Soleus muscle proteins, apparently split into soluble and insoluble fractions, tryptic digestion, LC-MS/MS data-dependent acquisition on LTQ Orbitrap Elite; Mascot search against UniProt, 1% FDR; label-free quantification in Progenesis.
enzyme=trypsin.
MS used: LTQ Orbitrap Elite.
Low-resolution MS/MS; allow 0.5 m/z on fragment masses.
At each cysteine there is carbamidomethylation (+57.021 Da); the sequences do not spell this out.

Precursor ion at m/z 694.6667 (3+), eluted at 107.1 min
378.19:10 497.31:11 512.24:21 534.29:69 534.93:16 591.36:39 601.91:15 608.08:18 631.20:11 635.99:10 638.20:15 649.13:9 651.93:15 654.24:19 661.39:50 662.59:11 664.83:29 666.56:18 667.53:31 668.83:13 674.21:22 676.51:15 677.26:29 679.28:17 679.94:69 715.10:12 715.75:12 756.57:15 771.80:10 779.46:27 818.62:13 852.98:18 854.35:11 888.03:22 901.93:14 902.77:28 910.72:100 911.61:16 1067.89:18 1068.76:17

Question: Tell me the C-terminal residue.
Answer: It is asparagine (N).

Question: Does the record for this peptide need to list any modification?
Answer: No modifications to list.

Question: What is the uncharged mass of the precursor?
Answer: 2080.978 Da, obtained as 3 × (m/z − 1.00728).

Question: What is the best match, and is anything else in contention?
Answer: MMDFETFLPMLQHISKN - 0.99

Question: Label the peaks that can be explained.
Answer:
534.29 y9++
664.83 y11++
679.28 b11++
715.10 y12++
902.77 b7+ or b15-H2O++
910.72 y15++
1067.89 y9+

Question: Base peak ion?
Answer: m/z 910.72 corresponds to y15++, i.e. the last 15 residues (DFETFLPMLQHISKN), charge 2+.

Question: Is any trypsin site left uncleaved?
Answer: 1 missed: after K16.

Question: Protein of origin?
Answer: Myosin light chain 3 (Myl3, P09542), residues 117 to 133.